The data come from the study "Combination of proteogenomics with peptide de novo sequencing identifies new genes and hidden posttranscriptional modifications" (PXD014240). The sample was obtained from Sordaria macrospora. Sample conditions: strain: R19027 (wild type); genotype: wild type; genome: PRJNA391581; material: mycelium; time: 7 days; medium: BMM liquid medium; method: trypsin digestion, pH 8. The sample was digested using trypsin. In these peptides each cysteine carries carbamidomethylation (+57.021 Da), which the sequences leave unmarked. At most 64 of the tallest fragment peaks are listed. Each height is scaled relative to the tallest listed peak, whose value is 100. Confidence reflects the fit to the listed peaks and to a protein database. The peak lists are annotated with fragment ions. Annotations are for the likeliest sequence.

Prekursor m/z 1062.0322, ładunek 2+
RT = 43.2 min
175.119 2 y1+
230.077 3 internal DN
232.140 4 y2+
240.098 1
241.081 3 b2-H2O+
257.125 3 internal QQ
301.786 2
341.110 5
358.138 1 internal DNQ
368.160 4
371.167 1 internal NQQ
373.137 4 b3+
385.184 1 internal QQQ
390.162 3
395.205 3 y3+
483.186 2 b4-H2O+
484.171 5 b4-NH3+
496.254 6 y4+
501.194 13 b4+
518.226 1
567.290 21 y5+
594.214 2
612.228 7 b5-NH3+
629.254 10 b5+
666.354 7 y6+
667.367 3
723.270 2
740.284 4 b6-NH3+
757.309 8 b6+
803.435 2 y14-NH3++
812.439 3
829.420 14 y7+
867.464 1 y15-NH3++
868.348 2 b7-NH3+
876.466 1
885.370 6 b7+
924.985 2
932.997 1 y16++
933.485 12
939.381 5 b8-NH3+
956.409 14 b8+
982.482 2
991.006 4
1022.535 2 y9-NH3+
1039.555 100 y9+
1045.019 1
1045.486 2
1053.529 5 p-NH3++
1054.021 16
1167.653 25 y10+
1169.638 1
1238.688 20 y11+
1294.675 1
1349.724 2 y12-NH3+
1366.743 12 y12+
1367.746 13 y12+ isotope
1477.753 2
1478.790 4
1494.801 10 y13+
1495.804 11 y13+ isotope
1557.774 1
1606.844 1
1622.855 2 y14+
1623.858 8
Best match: [+42.0106]-TDNQQQQAKPIYVATYGR
How sure: secure
Precursor error: +2.6 ppm
Explained intensity: 81%
From protein: Uncharacterized protein (SMACR_08229, A0A8S8ZHP3)
Residues: 2-19
Taxon: Sordaria macrospora
Observed mass: 2122.050 Da
Residues the ladder does not order: T1-D2, P10-I11